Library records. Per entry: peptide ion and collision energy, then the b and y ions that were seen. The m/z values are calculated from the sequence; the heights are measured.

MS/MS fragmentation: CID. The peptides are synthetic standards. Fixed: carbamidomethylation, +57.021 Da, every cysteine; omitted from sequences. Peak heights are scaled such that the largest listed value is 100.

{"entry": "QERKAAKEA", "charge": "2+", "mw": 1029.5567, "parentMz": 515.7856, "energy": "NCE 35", "mz": [219.10,258.11,342.69,347.19,387.24,406.74,414.21,418.23,451.76,471.26,489.27,542.30,613.34,684.38,812.47,941.52], "intensity": [1,3,3,14,4,7,4,1,3,100,5,1,1,28,4,7], "annotation": ["y2","b2","b6^2","y3","y7^2","b7^2","b3","y4","y8^2","b8^2","y5","b4","b5","b6","b7","b8"]}

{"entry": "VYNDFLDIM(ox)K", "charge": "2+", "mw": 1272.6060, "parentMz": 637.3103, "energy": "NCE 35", "mz": [263.14,294.15,377.18,407.23,492.21,506.24,522.26,587.78,752.36,782.41,867.39,897.44,980.47,1011.48,1127.51,1174.54], "intensity": [26,11,12,22,20,8,66,28,20,35,10,34,5,100,6,6], "annotation": ["b2","y2","b3","y3","b4","y8^2","y4","y9^2","b6","y6","b7","y7","b8","y8","b9","y9"]}

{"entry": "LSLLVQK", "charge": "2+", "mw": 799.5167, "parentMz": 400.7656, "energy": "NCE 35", "mz": [147.11,201.12,275.17,300.71,314.21,374.24,427.29,487.32,526.36,600.41,654.42,687.44], "intensity": [4,42,3,6,6,18,8,26,4,100,6,35], "annotation": ["y1","b2","y2","y5^2","b3","y3","b4","y4","b5","y5","b6","y6"]}

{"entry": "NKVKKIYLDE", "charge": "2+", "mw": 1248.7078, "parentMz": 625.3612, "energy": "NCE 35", "mz": [243.15,263.09,342.21,376.17,437.78,454.76,470.31,494.32,504.29,539.23,551.83,568.34,598.40,652.32,711.49,780.41,874.55,908.51,987.63,1007.58], "intensity": [9,9,19,5,2,5,3,19,2,12,100,10,10,4,14,21,14,48,13,45], "annotation": ["b2","y2","b3","y3","b7^2","y7^2","b4","b8^2","y8^2","y4","b9^2","y9^2","b5","y5","b6","y6","b7","y7","b8","y8"]}

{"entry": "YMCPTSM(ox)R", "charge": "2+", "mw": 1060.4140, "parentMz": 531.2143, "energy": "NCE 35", "mz": [175.12,295.11,322.15,384.16,409.19,449.68,455.14,510.23,607.29,653.24,767.32,887.31,898.36], "intensity": [2,18,1,90,4,9,65,4,100,1,84,1,2], "annotation": ["y1","b2","y2","y6^2","y3","y7^2","b3","y4","y5","b5","y6","b7","y7"]}

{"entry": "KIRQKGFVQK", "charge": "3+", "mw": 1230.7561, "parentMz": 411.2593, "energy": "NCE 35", "mz": [147.11,327.72,353.72,374.24,398.29,429.77,479.30,495.80,521.31,526.35,543.33,552.34,578.33], "intensity": [13,23,7,7,7,10,13,20,7,20,97,100,17], "annotation": ["y1","b5^2","y6^2","y3","b3","b7^2","b8^2","y8^2","y4","b4","b9^2","y9^2","y5"]}

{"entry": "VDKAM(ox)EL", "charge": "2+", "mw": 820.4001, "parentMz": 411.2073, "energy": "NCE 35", "mz": [132.10,215.10,261.14,281.14,343.20,345.66,361.67,479.22,561.27,607.31,690.31,722.34], "intensity": [18,44,12,2,6,47,3,13,41,100,78,83], "annotation": ["y1","b2","y2","b5^2","b3","b6^2","y6^2","y4","b5","y5","b6","y6"]}

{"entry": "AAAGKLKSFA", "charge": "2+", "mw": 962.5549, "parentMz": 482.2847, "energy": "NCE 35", "mz": [143.08,200.12,214.12,237.12,256.66,271.14,324.16,347.22,364.23,375.73,399.24,411.25,437.76,446.77,452.25,512.32,565.33,640.41,693.43,727.45,750.45,821.49], "intensity": [6,1,5,8,3,3,4,3,1,12,7,100,16,50,11,12,20,16,7,6,20,24], "annotation": ["b2","b5^2","b3","y2","b6^2","b4","y3","y6^2","b8^2","y7^2","b5","y8^2","b9^2","y9^2","y4","b6","y5","b7","y6","b8","y7","y8"]}

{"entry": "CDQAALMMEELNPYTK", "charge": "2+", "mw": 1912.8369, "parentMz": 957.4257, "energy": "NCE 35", "mz": [404.12,411.22,475.16,497.25,508.28,546.20,622.32,659.28,684.83,735.40,790.32,819.90,864.45,877.41,921.36,993.49,1050.41,1124.53,1179.45,1255.57,1292.53,1368.65,1406.57,1439.69,1503.63,1510.73,1638.79,1666.69,1767.74], "intensity": [9,7,11,1,100,16,90,23,1,27,32,7,39,3,31,47,25,78,28,79,74,52,77,26,4,11,2,7,6], "annotation": ["b3","y3","b4","y8^2","y4","b5","y5","b6","y11^2","y6","b7","y14^2","y7","y15^2","b8","y8","b9","y9","b10","y10","b11","y11","b12","y12","b13","y13","y14","b14","b15"]}

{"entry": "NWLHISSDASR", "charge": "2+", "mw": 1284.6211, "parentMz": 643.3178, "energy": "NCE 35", "mz": [268.13,301.13,311.64,332.68,333.19,414.21,419.71,436.71,448.22,493.26,512.75,535.25,551.27,556.26,586.30,622.28,664.36,735.36,751.39,838.42,872.42,953.45,985.51,1024.48,1111.52], "intensity": [3,18,1,1,17,31,3,21,5,32,5,14,36,30,25,94,35,64,9,4,100,14,43,1,4], "annotation": ["y5^2","b2","y6^2","b5^2","y3","b3","b7^2","y8^2","y4","y9^2","b9^2","y5","b4","b10^2","y10^2","y6","b5","y7","b6","b7","y8","b8","y9","b9","b10"]}

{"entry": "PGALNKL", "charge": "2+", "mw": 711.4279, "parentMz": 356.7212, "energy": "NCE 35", "mz": [132.10,155.08,226.12,244.17,260.20,279.68,291.17,339.20,374.24,453.25,487.32,558.36,581.34,615.38], "intensity": [20,24,64,7,13,3,10,100,17,16,17,34,41,63], "annotation": ["y1","b2","b3","y4^2","y2","y5^2","b6^2","b4","y3","b5","y4","y5","b6","y6"]}

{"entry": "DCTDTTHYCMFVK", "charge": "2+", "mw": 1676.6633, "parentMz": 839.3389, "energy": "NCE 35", "mz": [246.18,276.06,377.11,393.25,424.20,492.14,524.29,543.25,577.70,593.19,593.77,643.22,651.29,684.32,694.23,701.81,716.75,766.29,781.83,831.29,847.38,984.44,994.36,1085.49,1154.39,1186.54,1285.43,1301.57,1402.61,1432.50,1531.57], "intensity": [2,5,3,10,1,8,13,2,3,6,12,6,12,28,7,37,14,6,100,47,31,55,17,39,11,30,18,15,10,24,32], "annotation": ["y2","b2","b3","y3","y6^2","b4","y4","y8^2","b9^2","b5","y9^2","b10^2","y10^2","y5","b6","y11^2","b11^2","b12^2","y12^2","b7","y6","y7","b8","y8","b9","y9","b10","y10","y11","b11","b12"]}

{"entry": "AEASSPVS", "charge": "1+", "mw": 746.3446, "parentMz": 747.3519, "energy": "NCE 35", "mz": [272.12,302.17,389.20,446.19,476.24,543.24,547.27,642.31,676.31], "intensity": [9,100,15,38,7,7,27,87,4], "annotation": ["b3","y3","y4","b5","y5","b6","y6","b7","y7"]}

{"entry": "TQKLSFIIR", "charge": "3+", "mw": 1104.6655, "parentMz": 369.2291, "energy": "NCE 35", "mz": [144.61,175.12,201.15,230.11,274.68,279.67,288.20,318.20,353.20,401.29,409.74,438.79,502.82,548.36,558.32,635.39,705.39], "intensity": [3,6,29,18,29,12,100,9,24,88,12,85,26,26,6,12,9], "annotation": ["y2^2","y1","y3^2","b2","y4^2","b5^2","y2","y5^2","b6^2","y3","b7^2","y7^2","y8^2","y4","b5","y5","b6"]}